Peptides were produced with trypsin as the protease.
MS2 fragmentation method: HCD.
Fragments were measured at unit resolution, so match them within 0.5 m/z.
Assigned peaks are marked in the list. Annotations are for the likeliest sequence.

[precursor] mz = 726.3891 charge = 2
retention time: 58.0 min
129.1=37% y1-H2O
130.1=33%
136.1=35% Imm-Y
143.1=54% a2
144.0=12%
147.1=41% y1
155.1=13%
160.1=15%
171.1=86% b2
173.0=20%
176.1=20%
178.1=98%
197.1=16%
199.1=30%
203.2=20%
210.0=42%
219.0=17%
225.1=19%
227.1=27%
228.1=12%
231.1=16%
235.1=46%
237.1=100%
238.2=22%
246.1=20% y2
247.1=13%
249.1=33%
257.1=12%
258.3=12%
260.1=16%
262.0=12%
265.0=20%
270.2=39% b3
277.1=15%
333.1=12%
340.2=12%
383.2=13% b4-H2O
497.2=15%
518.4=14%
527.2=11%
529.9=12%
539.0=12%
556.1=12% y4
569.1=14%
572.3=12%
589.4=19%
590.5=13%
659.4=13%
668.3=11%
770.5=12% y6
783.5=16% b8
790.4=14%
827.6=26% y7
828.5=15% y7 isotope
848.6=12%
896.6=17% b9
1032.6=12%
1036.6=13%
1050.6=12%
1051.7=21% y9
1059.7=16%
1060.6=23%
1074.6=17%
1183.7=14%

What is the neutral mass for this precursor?
Neutral mass = 2 × (m/z − 1.00728) = 1450.764 Da.

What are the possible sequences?
1) AVVMSHGTLYFVK (0.99)

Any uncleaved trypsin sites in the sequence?
No missed cleavages.

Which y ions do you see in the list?
y1, y2, y4, y6, y7 and y9.

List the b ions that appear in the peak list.
b2, b3, b8 and b9.

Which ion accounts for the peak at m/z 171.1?
The peak at m/z 171.1 comes from b2, that is, the first 2 residues (AV), charge 1+.